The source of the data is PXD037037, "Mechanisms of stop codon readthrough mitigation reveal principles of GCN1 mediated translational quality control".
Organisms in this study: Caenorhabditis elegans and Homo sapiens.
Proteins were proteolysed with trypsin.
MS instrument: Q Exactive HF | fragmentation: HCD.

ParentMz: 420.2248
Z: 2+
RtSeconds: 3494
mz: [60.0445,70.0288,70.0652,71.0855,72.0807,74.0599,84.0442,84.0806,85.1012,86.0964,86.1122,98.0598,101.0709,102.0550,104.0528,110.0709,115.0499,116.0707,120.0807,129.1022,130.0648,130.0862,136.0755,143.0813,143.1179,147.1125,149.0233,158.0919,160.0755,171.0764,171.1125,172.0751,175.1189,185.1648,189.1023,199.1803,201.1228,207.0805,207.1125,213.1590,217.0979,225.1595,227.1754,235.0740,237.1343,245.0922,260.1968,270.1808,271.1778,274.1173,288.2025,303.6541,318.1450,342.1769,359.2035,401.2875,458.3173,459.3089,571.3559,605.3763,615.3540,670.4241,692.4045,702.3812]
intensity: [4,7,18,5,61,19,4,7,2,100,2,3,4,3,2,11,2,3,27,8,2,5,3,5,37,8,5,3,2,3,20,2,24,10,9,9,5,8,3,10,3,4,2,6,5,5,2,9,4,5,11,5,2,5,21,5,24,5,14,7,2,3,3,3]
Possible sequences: {"M[Oxidation]SFGLLR": "99%"}
Molecular formula: C37H62N10O10S; Monoisotopic mass: 838.4371 Da; Error: -2.5 ppm; Cleavages seen: 5 of 6; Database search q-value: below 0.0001; Measured neutral mass: 838.435 Da
Peak assignments:
175.1189: y1+
288.2025: y2+
401.2875: y3+
605.3763: y5+
692.4045: y6+
235.0740: b2+
158.0919: y1-NH3+
271.1778: y2-NH3+
171.0764: b2-CH4SO+
318.1450: b3-CH4SO+
207.0805: a2+
60.0445: immonium S
86.0964: immonium L/I
104.0528: immonium M
120.0807: immonium F
Apparently also in the isolation window: GLVLVPSR, 2+, precursor 420.77. Ions: b2+ 171.1125, b3+ 270.1808, y3+ 359.2035, y5+ 571.3559, y6+ 670.4241